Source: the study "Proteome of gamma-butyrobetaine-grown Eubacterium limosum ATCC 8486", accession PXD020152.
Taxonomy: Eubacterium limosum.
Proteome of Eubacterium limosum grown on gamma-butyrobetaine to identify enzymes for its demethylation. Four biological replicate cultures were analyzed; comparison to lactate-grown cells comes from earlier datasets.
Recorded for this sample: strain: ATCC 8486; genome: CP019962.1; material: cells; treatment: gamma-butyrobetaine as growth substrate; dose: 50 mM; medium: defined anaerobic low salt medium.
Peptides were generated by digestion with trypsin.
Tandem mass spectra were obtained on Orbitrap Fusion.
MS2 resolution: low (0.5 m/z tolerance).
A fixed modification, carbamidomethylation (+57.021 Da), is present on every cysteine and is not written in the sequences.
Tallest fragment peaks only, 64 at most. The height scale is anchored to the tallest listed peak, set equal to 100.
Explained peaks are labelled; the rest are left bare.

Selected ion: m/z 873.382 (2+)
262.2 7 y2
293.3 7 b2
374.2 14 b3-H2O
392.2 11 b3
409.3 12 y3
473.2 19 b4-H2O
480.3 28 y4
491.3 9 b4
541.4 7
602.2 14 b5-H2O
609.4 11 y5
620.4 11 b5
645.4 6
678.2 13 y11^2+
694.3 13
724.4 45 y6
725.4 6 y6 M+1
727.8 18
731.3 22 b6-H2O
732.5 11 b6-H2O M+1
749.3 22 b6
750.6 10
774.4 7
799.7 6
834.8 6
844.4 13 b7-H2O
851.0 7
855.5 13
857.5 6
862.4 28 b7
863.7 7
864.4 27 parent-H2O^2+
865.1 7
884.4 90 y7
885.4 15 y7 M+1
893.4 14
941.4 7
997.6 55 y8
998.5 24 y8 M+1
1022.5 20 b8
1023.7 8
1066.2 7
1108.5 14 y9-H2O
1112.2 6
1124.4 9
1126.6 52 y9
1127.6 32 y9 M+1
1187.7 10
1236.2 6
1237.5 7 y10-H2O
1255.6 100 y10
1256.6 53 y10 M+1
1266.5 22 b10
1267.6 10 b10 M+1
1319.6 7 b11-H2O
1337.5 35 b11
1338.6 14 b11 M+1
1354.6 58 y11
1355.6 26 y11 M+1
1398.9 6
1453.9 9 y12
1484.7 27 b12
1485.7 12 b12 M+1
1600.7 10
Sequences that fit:
1. EYVVEELCDEAFDK, 99%
Modifications: only the fixed ones
Calculated monoisotopic mass: 1744.7502 Da
Bond coverage: 11 of 13
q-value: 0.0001
From protein: Aspartate-semialdehyde dehydrogenase (asd, A0ABT5UM82)
Species: Eubacterium limosum